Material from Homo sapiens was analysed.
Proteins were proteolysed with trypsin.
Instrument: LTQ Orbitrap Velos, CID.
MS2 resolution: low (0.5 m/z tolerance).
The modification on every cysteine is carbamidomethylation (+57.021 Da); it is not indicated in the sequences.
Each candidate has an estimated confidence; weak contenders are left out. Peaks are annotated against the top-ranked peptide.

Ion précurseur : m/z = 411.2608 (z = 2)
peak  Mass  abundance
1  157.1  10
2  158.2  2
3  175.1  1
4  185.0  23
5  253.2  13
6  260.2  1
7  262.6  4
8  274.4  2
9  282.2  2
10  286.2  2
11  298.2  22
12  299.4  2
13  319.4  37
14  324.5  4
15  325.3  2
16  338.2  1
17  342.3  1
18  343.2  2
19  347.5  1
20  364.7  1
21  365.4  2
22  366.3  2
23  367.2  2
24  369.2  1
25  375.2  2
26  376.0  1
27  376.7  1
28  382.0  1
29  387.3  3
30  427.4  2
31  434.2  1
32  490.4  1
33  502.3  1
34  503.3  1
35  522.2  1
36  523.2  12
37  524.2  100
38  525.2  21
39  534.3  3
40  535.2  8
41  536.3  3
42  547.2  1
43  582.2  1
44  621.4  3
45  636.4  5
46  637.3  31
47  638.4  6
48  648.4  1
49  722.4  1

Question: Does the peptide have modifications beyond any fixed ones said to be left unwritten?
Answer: Yes. To be listed: a heavy SILAC label on R7.

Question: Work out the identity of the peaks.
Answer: [(157.1, "a2"), (185.0, "y1 or b2"), (262.6, "y4^2+"), (298.2, "y2 or b3"), (319.4, "y5^2+"), (524.2, "y4"), (525.2, "y4 iso1"), (637.3, "y5"), (638.4, "y5 iso1")]

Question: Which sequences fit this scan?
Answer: ALLPELR[Label:13C(6)15N(4)]
P(correct): 99%